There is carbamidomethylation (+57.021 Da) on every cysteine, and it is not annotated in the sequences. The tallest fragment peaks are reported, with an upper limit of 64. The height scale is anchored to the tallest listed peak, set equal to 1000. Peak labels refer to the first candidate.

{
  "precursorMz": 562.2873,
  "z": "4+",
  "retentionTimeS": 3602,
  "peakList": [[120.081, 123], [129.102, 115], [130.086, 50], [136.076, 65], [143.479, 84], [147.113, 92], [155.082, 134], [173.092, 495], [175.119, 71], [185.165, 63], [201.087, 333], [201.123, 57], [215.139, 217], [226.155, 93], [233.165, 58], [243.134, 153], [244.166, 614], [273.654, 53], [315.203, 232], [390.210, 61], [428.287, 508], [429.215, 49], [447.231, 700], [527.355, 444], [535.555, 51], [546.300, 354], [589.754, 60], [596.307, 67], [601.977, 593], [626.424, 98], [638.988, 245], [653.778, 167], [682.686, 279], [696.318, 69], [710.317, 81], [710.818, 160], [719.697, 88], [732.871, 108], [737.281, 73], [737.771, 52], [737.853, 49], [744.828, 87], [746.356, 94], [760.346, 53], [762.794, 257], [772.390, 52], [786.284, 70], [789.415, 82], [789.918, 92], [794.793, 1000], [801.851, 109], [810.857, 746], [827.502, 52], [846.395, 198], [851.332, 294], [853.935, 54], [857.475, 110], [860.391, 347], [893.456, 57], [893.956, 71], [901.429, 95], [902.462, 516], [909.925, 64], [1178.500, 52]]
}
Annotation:
| m/z | ion |
|---|---|
| 147.113 | y1+ |
| 244.166 | y2+ |
| 315.203 | y3+ |
| 428.287 | y4+ |
| 527.355 | y5+ |
| 626.424 | y6+ |
| 827.502 | y8+ |
| 732.871 | y14++ |
| 789.415 | y15++ |
| 853.935 | y16++ |
| 902.462 | y17++ |
| 201.087 | b2+ |
| 129.102 | y1-H2O+ |
| 130.086 | y1-NH3+ |
| 226.155 | y2-H2O+ |
| 893.456 | y17-H2O++ |
| 893.956 | y17-NH3++ |
| 173.092 | a2+ |
| 789.918 | y15++ iso1 |
First choice: AEIEPEIDLSNGLSNVVIAPK with a potassium ion in place of a proton (+37.956 Da); the site is not settled
How sure: 90%
Protein: Chromosome condensation protein dpy-27 (dpy-27, P48996); Species: Caenorhabditis elegans

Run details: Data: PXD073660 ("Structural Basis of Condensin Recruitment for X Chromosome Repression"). Source species: Caenorhabditis elegans. Conditions of this sample: treatment: BS3 cross-linking; dose: 0.5 mM BS3; extract: in-gel trypsin digest of cross-linked bands. Digest: trypsin. The peptides were measured on Orbitrap Ascend.